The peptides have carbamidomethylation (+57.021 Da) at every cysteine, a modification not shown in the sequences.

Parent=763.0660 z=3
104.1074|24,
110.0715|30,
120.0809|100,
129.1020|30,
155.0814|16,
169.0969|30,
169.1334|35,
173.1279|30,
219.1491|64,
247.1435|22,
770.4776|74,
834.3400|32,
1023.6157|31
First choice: FVSGCDPAIM[+15.9949]GIGPVPAITGALK [0.60]
Neutral mass: 2286.176 Da
Fragment assignments: imm. F 120.08; y1-H2O 129.10; internal GP 155.08; internal PA 169.10; a2 219.15; b2 247.14; y8 770.48; b8 834.34; y11 1023.62

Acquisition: Derived from Rattus norvegicus. The proteins were cleaved with trypsin.